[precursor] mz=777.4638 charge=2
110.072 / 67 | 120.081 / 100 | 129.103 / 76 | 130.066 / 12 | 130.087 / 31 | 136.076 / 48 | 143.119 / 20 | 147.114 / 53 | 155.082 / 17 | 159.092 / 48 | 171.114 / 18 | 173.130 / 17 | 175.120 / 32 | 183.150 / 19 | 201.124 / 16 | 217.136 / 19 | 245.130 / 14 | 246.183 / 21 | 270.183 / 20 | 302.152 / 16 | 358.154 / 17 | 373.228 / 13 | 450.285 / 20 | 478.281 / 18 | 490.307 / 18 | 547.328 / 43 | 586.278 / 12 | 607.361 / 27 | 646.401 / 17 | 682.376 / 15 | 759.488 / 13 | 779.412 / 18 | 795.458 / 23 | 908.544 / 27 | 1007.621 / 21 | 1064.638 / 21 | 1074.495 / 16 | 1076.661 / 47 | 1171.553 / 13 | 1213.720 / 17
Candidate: VGLAHGFLLVGPFVK
Reliability: toss-up
Other contenders: VGLAHGFLIVGPFVK, toss-up
Leucine and isoleucine cannot be told apart here.
Observed mass: 1552.913 Da
Peaks accounted for (first sequence): imm(H) at 110.072; imm(F) at 120.081; a(2) at 129.103; y(1)-NH3 at 130.087; internal-GL-CO at 143.119; y(1) at 147.114; internal-GP at 155.082; internal-GL at 171.114; internal-PF-CO at 217.136; internal-PF at 245.130; y(2) at 246.183; b(3) at 270.183; internal-GPF at 302.152; a(5) at 450.285; b(5) at 478.281; y(4) at 490.307; y(5) at 547.328; y(11)++ at 607.361; y(6) at 646.401; b(7) at 682.376; y(7) at 759.488; b(8) at 795.458; b(9) at 908.544; b(10) at 1007.621; b(11) at 1064.638; y(10) at 1076.661; y(11) at 1213.720

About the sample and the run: Digestion was done with trypsin. Fragmentation method: HCD.